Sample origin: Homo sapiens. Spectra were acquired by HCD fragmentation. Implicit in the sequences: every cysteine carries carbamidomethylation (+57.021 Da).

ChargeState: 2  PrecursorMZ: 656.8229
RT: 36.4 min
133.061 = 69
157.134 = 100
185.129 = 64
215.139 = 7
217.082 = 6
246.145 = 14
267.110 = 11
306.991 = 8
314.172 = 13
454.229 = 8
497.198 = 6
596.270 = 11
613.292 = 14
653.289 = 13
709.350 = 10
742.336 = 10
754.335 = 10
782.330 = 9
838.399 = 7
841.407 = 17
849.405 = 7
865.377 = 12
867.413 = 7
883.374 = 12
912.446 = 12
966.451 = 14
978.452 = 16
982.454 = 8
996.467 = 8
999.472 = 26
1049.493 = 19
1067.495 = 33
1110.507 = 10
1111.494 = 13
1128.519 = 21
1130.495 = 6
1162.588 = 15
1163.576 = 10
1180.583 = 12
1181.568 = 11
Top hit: ALESAVQ(+0.98)HETLN (99%)
Chemical formula: C55H89N15O22; Calculated mass: 1311.6307 Da; Precursor mass error: +0.4 ppm; Share of listed intensity explained: 76%; Backbone bonds with an ion: 9 of 11; From protein: Mitochondrial genome maintenance exonuclease 1 (MGME1, Q9BQP7); Residues: 221-232; Taxon: Homo sapiens; Observed mass: 1311.631 Da; Order not fixed by the main ion series: A1-L2, H8-E9
Explained peaks: 133.061 [y1], 157.134 [a2], 185.129 [b2], 215.139 [TL internal], 217.082 [ES internal], 246.145 [y2], 267.110 [Q(+0.98)H internal], 314.172 [b3], 454.229 [b5-H2O], 497.198 [Q(+0.98)HET internal], 596.270 [y5-NH3], 613.292 [y5], 742.336 [y6], 841.407 [y7], 912.446 [y8], 966.451 [b9], 982.454 [y9-NH3], 999.472 [y9], 1049.493 [b10-H2O], 1067.495 [b10], 1110.507 [y10-H2O], 1111.494 [y10-NH3], 1128.519 [y10], 1180.583 [b11]